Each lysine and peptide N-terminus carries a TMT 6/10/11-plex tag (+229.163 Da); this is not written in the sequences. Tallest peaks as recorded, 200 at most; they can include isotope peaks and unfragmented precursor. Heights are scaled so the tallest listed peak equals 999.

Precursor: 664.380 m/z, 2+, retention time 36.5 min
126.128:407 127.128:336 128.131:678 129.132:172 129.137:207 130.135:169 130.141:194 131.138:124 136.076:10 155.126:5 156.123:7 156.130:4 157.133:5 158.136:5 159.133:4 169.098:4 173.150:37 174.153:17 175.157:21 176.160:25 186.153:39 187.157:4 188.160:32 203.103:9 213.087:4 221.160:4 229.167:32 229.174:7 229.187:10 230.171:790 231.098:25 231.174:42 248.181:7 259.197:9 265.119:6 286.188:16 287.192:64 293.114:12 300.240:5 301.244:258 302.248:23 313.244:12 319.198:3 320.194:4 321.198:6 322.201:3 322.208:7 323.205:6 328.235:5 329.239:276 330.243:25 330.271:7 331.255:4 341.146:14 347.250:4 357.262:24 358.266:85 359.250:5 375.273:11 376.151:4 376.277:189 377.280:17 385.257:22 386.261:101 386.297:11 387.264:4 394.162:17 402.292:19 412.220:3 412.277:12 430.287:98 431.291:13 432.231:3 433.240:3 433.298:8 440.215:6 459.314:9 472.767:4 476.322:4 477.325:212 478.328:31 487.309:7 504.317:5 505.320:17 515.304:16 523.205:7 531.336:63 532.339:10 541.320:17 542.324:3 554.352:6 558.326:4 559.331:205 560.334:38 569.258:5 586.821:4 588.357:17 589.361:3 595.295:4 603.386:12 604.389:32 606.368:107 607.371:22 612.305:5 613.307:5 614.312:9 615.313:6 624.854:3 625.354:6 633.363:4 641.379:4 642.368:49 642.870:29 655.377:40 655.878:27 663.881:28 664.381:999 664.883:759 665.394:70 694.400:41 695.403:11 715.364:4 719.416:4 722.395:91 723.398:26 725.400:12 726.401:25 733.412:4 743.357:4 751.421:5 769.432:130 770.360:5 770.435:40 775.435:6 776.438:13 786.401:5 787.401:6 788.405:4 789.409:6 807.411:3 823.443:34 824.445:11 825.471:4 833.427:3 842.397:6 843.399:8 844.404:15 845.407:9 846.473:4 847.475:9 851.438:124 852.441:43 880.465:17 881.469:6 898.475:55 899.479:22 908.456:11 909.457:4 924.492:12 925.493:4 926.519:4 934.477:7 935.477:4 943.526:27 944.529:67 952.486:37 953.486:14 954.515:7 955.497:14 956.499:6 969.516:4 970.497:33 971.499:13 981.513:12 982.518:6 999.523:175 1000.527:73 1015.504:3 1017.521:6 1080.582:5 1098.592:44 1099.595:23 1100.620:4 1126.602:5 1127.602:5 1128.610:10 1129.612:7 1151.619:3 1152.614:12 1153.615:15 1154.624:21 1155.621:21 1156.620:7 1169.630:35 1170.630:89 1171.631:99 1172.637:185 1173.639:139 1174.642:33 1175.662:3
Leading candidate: VTEYETK, probability 0.99
Elemental formula: C54[13C]8H100N10[15N]2O19
Monoisotopic mass: 1326.7437 Da
Explained intensity: 79%
Residues whose order the peaks leave open: none
Annotation: 664.381 p^2, 230.171 intact tag, 664.883 p^2+i, 128.131 reporter, 126.128 reporter, 127.128 reporter, 329.239 b1, 301.244 a1, 477.325 y2, 129.137 reporter, 559.331 b3, 130.141 reporter, 376.277 y1, 999.523 y6, 129.132 reporter, 130.135 reporter, 769.432 y4, 131.138 reporter, 851.438 b5, 606.368 y3, 430.287 b2, 722.395 b4, 358.266 y1-H2O, 1000.527 y6+i, 531.336 a3, 898.475 y5, 852.441 b5+i, 231.174 intact tag+i, 694.400 a4, 770.435 y4+i, 655.377 p-H2O^2, 560.334 b3+i, 952.486 b6, 823.443 a5, 478.328 y2+i, 655.878 p-H2O^2+i, 723.398 b4+i, 231.098 internal TE, 330.243 b1+i, 302.248 a1+i, 607.371 y3+i, 899.479 y5+i, 402.292 a2, 588.357 y3-H2O, 541.320 b3-H2O, 377.280 y1+i, 394.162 internal TEY, 880.465 y5-H2O, 953.486 b6+i, 431.291 b2+i, 293.114 internal EY, 412.277 b2-H2O, 924.492 a6, 981.513 y6-H2O, 824.445 a5+i, 695.403 a4+i, 532.339 a3+i, 136.076 immonium Y, 459.314 y2-H2O, 203.103 internal TE-CO, 523.205 internal TEYE, 934.477 b6-H2O, 265.119 internal EY-CO, 881.469 y5-H2O+i, 982.518 y6-H2O+i, 751.421 y4-H2O, 359.250 y1-NH3, 376.151 internal TEY-H2O, 925.493 a6+i, 935.477 b6-H2O+i, 213.087 internal TE-H2O, 542.324 b3-H2O+i, 833.427 b5-H2O, 589.361 y3-H2O+i

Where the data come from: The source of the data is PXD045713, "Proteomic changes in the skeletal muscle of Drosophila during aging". Source species: Drosophila melanogaster. Experimental condition: run type: fraction series; strain: w1118; material: thorax (skeletal muscle), male; mixed conditions: age 1 week and 8 weeks; fraction: 9. Cleaved with trypsin. Fragmentation was carried out by HCD, with Orbitrap Fusion as the instrument.